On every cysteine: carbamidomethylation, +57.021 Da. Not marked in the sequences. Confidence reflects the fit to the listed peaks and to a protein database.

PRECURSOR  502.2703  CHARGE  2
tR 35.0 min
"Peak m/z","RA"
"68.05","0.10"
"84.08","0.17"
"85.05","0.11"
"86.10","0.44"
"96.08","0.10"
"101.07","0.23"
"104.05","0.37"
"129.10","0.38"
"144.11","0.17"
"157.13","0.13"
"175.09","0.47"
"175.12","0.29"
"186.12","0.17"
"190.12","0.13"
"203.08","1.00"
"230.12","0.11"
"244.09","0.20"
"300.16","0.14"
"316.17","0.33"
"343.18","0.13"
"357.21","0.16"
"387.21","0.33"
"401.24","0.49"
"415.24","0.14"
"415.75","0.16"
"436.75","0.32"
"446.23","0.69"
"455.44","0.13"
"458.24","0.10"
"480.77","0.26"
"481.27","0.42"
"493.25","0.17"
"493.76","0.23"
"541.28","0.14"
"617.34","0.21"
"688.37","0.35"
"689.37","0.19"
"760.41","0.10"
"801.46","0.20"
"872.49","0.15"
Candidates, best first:
1) MALAK(+43.01)GVDR [probable]
Molecular formula: C41H74N14O13S
Precursor error: -2.0 ppm
Matched intensity: 59%
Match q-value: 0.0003
From protein: Electron transfer flavoprotein beta subunit (etfB, I3R1C0)
Observed mass: 1002.526 Da
Order taken from the database: G6-D8
Annotated peaks:
immonium L/I	86.10
immonium M	104.05
a2	175.09
y1	175.12
b2	203.08
b3	316.17
b4	387.21
y7++	401.24
y8++	436.75
y4	446.23
precursor-NH3++	493.76
b5-NH3	541.28
y5	617.34
y6	688.37
y7	801.46
y8	872.49

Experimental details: The biological source of the sample is Haloferax mediterranei ATCC 33500. Recorded for this sample: strain: R-4 (ATCC 33500); material: membrane fraction (detergent micelles); genotype: wild type; treatment: anaerobic with 50 mM nitrate (denitrifying); time: 6 days anaerobic incubation; medium: 20% salt water with 0.5% yeast extract; extract: Triton X-100 solubilised membrane proteins; method: reversed-phase peptide LC, positive ESI QTOF, Auto MS/MS. The protease used was trypsin. Fragmented by CID.